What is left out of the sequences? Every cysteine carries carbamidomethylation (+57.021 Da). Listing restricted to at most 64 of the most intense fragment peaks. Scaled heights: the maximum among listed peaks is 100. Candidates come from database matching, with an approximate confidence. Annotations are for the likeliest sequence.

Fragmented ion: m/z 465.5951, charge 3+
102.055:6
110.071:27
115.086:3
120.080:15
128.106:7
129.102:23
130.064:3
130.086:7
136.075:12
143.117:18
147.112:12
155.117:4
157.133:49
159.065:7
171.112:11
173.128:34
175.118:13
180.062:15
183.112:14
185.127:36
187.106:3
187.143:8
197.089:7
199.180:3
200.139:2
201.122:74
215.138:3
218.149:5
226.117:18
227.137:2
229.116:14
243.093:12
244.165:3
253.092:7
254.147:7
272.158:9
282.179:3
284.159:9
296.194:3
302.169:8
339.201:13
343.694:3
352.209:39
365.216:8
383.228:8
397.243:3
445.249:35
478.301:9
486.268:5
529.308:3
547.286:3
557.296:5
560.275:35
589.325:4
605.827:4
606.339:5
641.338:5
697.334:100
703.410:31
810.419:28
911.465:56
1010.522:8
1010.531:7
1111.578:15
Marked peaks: {"175.118": "y(1) +R", "445.249": "y(4) +AQA", "560.275": "y(5) +D", "697.334": "y(6) +H", "810.419": "y(7) +I", "911.465": "y(8) +T", "1010.531": "y(9) +V", "1111.578": "y(10) +T", "605.827": "y(11)++ +V", "185.127": "b(2) +IA", "547.286": "y(10)-H2O++", "157.133": "a(2)", "143.117": "AV-CO internal", "171.112": "AV internal", "173.128": "VT-CO internal", "183.112": "VT-H2O internal", "187.143": "TI-CO internal", "201.122": "VT internal", "215.138": "TI internal", "253.092": "HD internal", "254.147": "AVT-H2O internal", "272.158": "AVT internal", "284.159": "TVT-H2O internal", "302.169": "TVT internal", "110.071": "immonium H"}
Top hit: IAVTVTIHDAQAR [0.99]
PTMs: none
Formula: C60H103N19O19
Calculated mass: 1393.7678 Da
Matched intensity: 64%
Backbone bonds with an ion: 9 of 12
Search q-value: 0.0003

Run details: Proteins were subjected to digestion with trypsin. Acquisition was done on Q Exactive. Fragments with a clear isotope pattern were recalculated as singly charged ions.